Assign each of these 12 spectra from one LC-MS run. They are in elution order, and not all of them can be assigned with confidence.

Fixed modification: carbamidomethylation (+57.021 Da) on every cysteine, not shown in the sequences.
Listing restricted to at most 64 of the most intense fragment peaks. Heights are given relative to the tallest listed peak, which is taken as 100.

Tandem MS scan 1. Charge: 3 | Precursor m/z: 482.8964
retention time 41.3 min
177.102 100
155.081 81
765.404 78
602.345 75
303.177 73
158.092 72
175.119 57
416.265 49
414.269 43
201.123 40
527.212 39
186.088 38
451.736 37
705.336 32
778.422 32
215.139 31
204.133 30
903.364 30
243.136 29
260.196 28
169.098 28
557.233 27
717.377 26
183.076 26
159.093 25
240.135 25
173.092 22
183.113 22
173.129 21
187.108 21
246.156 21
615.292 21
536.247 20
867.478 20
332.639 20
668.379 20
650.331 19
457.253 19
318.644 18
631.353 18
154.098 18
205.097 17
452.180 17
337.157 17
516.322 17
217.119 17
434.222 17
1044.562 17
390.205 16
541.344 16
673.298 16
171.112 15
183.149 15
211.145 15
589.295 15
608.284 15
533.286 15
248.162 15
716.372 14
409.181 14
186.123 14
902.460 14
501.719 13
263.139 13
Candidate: QAESEHYWLQR
Match confidence: highly likely
Intensity explained: 32%
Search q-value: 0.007
Observed mass: 1445.667 Da
Annotated peaks: y1-NH3+ at 158.092 | imm. W at 159.093 | y1+ at 175.119 | b2-NH3+ at 183.076 | y2+ at 303.177 | b6-H2O++ at 332.639 | y3+ at 416.265 | y6++ at 451.736 | b5-H2O+ at 527.212 | y4+ at 602.345 | y9-H2O++ at 615.292 | y5+ at 765.404 | y6+ at 902.460

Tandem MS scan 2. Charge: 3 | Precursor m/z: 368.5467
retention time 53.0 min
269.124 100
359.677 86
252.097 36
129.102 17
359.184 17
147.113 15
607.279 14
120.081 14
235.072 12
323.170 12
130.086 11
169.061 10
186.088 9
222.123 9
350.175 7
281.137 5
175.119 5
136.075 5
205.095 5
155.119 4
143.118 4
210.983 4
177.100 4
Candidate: no peptide assigned
Observed mass: 1102.618 Da

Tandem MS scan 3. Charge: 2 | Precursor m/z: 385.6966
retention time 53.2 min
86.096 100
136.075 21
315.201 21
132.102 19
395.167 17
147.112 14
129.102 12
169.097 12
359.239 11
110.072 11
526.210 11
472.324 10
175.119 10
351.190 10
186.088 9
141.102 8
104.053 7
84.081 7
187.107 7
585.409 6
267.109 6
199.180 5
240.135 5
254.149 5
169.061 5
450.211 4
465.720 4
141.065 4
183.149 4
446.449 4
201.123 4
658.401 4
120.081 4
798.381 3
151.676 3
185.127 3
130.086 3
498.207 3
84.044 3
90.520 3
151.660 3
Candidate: HEGAMLL
Match confidence: about even
Observed mass: 769.379 Da
Annotated peaks: imm. E-H2O at 84.044 | imm. L/I at 86.096 | imm. M at 104.053 | imm. H at 110.072 | y1+ at 132.102 | b2+ at 267.109 | b4+ at 395.167 | b5+ at 526.210

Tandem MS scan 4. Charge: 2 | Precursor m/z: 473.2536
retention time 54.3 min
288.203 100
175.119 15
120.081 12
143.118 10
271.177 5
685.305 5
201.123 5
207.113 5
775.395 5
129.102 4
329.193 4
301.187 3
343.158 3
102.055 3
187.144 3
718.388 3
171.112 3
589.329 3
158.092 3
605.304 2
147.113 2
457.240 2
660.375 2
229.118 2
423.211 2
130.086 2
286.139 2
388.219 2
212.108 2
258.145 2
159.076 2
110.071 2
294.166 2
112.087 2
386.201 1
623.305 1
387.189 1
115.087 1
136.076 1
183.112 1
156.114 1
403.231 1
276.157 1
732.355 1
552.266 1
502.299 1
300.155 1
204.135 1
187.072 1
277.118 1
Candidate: GLDASVLDR
Match confidence: highly likely
Competing matches: GLDASVDLR (less likely)
Intensity explained: 20%
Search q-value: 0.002
Observed mass: 944.493 Da
Annotated peaks for the first candidate: imm. R-NH3 at 112.087 | a2+ at 143.118 | y1-NH3+ at 158.092 | b2+ at 171.112 | y1+ at 175.119 | a3+ at 258.145 | b3+ at 286.139 | y3-NH3+ at 386.201 | y3+ at 403.231 | y4+ at 502.299 | y5+ at 589.329 | y6+ at 660.375 | y7+ at 775.395
Another precursor seems to contribute: RHEFDLAFEEK, 3+, precursor 474.23. Ions: y1+ at 147.113 | y2+ at 276.157 | b2+ at 294.166 | b3+ at 423.211 | y4+ at 552.266 | y5+ at 623.305 | b5+ at 685.305

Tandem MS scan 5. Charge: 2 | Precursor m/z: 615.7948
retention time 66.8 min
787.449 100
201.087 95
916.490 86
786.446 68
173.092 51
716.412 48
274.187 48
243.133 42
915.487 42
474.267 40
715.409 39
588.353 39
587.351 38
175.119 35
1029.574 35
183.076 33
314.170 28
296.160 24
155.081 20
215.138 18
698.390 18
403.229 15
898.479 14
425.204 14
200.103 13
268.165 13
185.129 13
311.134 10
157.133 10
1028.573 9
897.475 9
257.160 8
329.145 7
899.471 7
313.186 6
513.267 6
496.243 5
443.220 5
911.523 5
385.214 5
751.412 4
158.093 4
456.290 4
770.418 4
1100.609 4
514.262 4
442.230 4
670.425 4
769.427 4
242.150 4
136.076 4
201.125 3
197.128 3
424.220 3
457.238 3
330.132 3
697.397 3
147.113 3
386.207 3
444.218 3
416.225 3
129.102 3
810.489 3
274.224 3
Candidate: no peptide assigned
Observed mass: 1229.575 Da
Part of the spectrum fits: EALEAQLAEVR, 2+, precursor 614.83. Ions: y1+ at 175.119 | b2+ at 201.087 | y2+ at 274.187 | b3+ at 314.170 | y3+ at 403.229 | y4+ at 474.267 | y5+ at 587.351 | y6+ at 715.409 | y7+ at 786.446 | y8+ at 915.487 | y9+ at 1028.573

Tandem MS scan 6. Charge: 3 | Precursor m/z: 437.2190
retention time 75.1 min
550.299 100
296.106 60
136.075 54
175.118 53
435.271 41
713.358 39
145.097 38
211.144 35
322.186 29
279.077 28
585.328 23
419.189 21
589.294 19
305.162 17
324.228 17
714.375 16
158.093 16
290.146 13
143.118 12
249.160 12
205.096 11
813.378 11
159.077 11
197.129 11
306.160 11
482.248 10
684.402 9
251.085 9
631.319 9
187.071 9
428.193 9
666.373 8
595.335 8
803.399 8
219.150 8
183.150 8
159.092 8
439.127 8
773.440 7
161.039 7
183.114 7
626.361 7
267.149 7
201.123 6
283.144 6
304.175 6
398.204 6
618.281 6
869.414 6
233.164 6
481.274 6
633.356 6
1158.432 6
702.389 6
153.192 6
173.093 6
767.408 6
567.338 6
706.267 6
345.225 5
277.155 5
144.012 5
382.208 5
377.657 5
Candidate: no confident match
Observed mass: 1308.635 Da

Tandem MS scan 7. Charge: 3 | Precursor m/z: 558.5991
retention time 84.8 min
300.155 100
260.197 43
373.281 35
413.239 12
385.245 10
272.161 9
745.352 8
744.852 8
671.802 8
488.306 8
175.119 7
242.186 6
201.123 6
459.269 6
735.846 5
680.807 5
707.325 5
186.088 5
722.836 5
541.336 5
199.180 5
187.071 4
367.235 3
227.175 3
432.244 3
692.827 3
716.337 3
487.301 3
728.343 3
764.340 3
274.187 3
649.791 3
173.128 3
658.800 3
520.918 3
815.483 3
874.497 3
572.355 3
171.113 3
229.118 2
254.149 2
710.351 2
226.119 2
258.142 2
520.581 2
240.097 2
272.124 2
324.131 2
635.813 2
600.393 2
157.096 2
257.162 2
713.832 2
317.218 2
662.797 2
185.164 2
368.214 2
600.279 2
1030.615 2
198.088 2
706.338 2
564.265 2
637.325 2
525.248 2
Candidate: unassigned
Observed mass: 1672.775 Da

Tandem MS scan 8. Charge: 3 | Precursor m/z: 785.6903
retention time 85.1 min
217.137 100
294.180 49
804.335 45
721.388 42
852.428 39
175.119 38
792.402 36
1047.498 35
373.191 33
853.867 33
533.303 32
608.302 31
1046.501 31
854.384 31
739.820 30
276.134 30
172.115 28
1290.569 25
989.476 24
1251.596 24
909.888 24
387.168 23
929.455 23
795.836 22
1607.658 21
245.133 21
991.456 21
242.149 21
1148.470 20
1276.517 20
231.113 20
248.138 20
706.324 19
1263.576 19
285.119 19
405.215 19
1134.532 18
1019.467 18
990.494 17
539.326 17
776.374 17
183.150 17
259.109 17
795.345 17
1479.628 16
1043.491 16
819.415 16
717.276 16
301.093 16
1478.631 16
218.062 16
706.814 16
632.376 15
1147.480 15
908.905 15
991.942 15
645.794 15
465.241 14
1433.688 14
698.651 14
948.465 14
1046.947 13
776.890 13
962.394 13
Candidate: ENSEDIYAGIEWEAESEGAKK
Match confidence: more likely than not
Observed mass: 2354.049 Da
Annotated peaks: y8+ at 819.415 | y9+ at 948.465 | y19-H2O++ at 1047.498 | y10+ at 1134.532 | y11+ at 1263.576 | y13+ at 1433.688 | b14+ at 1607.658

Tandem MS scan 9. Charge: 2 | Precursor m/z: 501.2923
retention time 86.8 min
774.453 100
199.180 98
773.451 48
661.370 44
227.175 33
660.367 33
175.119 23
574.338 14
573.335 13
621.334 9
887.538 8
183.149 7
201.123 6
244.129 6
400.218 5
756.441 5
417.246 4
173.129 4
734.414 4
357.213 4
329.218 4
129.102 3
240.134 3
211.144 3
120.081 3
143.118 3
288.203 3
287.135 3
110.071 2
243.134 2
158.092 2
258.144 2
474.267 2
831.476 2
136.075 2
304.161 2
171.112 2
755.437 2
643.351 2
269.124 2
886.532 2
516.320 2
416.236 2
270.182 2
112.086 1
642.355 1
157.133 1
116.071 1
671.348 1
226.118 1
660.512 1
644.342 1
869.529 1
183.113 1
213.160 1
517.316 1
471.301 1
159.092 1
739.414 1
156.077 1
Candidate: VAPLFGELR
Match confidence: highly likely
Intensity explained: 12%
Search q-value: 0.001
Observed mass: 1000.570 Da
Annotated peaks: imm. R-NH3 at 112.086 | imm. F at 120.081 | a2+ at 143.118 | y1-NH3+ at 158.092 | b2+ at 171.112 | y1+ at 175.119 | y2+ at 288.203 | y3-NH3+ at 400.218 | y7++ at 416.236 | y3+ at 417.246 | y4+ at 474.267 | y5+ at 621.334 | y6+ at 734.414 | y7+ at 831.476
Another precursor seems to contribute: LILSGVLER, 2+, precursor 500.31. Ions: b2+ at 227.175 | y2+ at 304.161 | y5+ at 573.335 | y6+ at 660.367 | y7+ at 773.451 | y8+ at 886.532

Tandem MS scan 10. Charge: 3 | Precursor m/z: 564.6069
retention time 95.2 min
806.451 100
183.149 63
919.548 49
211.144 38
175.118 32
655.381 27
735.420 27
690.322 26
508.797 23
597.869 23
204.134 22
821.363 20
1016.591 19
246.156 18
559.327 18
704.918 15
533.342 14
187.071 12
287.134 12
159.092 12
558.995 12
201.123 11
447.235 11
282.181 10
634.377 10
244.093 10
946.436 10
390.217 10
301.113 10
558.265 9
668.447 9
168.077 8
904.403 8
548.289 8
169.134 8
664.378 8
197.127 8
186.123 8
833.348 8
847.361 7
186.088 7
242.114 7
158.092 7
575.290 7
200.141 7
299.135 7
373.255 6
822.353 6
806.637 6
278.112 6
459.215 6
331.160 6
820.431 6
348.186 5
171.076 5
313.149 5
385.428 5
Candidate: ATSAQLGELMDQGWGK
Match confidence: almost certain
Intensity explained: 17%
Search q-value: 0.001
Observed mass: 1690.799 Da
Annotated peaks: imm. W at 159.092 | y2-H2O+ at 186.123 | y2+ at 204.134 | b3-H2O+ at 242.114 | b4-H2O+ at 313.149 | b4+ at 331.160 | y3+ at 390.217 | y4+ at 447.235 | b5+ at 459.215 | y5-NH3+ at 558.265 | y5+ at 575.290 | y6+ at 690.322 | y7+ at 821.363

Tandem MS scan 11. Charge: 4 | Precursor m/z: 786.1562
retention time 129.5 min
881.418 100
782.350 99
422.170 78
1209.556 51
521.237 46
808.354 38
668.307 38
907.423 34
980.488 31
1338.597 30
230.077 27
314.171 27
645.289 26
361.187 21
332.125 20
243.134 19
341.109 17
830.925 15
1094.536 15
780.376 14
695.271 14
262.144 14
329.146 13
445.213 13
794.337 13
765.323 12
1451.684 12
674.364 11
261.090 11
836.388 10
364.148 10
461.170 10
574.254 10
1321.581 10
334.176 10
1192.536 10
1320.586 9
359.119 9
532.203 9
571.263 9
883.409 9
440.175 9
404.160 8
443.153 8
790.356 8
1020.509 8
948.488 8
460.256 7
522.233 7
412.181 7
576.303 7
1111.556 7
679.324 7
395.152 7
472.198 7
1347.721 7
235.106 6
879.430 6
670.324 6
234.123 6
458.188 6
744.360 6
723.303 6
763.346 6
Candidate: not identified
Observed mass: 3140.596 Da

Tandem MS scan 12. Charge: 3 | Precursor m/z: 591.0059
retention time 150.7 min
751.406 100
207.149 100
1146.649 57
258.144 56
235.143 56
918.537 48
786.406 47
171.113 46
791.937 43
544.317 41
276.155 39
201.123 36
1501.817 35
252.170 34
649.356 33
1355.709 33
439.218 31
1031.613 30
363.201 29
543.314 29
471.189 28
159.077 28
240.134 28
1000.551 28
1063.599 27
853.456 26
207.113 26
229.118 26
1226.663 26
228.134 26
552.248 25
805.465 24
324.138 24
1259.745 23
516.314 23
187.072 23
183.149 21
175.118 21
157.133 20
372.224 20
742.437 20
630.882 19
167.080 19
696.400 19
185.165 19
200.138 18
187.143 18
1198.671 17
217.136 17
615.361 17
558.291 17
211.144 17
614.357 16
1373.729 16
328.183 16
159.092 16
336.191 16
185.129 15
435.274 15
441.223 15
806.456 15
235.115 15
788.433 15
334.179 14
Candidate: unknown
Observed mass: 1769.996 Da

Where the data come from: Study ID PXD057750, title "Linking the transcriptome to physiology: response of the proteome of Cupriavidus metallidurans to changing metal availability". Species: Cupriavidus metallidurans CH34. Digested with trypsin. Measured on Orbitrap Exploris 480 (HCD).